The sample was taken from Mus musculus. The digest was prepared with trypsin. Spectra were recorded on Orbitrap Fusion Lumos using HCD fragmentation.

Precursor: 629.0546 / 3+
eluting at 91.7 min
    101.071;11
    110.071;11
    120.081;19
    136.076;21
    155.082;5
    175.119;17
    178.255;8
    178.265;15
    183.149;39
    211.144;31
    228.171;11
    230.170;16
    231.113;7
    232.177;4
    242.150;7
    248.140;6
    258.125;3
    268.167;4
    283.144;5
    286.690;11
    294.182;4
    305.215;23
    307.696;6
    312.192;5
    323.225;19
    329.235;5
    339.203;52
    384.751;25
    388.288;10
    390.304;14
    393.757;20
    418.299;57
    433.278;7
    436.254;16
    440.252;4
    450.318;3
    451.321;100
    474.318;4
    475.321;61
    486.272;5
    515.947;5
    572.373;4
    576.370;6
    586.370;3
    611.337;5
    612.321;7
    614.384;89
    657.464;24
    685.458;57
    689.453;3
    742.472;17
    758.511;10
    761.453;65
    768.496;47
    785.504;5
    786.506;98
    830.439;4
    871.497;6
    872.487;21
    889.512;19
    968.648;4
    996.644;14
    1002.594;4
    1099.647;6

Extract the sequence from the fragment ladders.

Precursor neutral mass is 1884.142 Da (m/z 629.0546, charge state 3+).

We read the y series from the C-terminus, starting from water plus a proton (19.018):
y1 451.321: +432.303 = K(+304.21)
y2 614.384: +163.063 = Y
y3 761.453: +147.069 = F
y4 889.512: +128.059 = Q
y5 1002.594: +113.082 = L/I
y6 1099.647: +97.053 = P
From the last y ion up to MH+: 785.50 = residues not identified by this step

b ladder from the N-terminus, baseline proton = 1.007:
b1 418.299: +417.292 = L/I with the terminal +304.21
b2 475.321: +57.022 = G
b3 572.373: +97.052 = P
b4 685.458: +113.085 = L/I
b5 786.506: +101.048 = T
b7 996.644: +210.138 = a gap that fits L/I + P (order open)

The matched sequence, (+304.21)-IGPITPLQFYK(+304.21), has a theoretical mass of 1884.137 Da. The mass differences alone cannot distinguish L from I.

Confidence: 99%
Assignments: y1 (451.321), y2 (614.384), y2^2 (307.696), y3 (761.453), y4 (889.512), y5 (1002.594), y6 (1099.647), b1 (418.299), b2 (475.321), b3 (572.373), b4 (685.458), b5 (786.506), b7 (996.644), y4-H2O (871.497), y4-NH3 (872.487), b5-H2O (768.496), a1 (390.304), a4 (657.464), a5 (758.511), a7 (968.648), int GP (155.082), int PI-CO (183.149), int PI (211.144), int LQ (242.150), int GPI (268.167), int PIT-H2O (294.182), int PIT (312.192), int PLQ (339.203), int TPLQ (440.252), int PLQF (486.272), Q immonium (101.071), F immonium (120.081), Y immonium (136.076), intact tag (305.215)